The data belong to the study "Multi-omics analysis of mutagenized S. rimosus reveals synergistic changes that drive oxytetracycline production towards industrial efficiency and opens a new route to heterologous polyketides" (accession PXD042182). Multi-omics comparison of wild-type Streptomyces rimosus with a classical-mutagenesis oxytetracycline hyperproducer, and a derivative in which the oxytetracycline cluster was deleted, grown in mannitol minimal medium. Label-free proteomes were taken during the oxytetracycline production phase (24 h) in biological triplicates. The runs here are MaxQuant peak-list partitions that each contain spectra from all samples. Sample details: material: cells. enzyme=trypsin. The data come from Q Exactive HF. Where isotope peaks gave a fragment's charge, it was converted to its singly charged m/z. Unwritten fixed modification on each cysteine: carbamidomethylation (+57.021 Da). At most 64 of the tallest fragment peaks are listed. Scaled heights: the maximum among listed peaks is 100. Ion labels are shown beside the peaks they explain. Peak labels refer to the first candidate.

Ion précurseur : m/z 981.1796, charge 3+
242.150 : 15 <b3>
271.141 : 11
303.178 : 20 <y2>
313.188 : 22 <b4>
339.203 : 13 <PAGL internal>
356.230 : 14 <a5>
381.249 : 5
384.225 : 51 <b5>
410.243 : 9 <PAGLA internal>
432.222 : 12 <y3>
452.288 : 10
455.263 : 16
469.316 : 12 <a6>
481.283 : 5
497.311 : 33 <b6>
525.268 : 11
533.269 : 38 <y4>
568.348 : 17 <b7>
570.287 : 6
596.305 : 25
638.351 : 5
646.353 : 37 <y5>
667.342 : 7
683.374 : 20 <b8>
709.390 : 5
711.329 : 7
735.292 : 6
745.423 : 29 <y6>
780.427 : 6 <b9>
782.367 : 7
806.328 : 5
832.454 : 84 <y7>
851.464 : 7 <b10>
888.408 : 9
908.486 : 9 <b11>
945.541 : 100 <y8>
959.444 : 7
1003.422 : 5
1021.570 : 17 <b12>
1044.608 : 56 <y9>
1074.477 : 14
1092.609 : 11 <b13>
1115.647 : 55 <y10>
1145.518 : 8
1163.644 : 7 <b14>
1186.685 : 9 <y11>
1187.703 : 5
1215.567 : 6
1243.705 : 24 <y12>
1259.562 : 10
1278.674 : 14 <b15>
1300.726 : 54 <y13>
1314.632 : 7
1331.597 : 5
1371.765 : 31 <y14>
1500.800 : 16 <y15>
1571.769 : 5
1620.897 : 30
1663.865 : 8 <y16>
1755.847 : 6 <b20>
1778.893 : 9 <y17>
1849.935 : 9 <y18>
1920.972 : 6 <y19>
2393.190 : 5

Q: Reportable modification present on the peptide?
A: None.

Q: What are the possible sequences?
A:
  GALAAIADPAGLAADYEAGGAAVISVLTEQR (prob. 99%)

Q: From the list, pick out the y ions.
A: y2, y3, y4, y5, y6, y7, y8, y9, y10, y11, y12, y13, y14, y15, y16, y17, y18 and y19.

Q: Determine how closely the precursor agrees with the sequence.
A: We calculate m/z 981.1804, so the error is -0.8 ppm.

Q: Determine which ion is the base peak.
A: Identity of m/z 945.541: y8 - the last 8 residues (ISVLTEQR), charge 1+.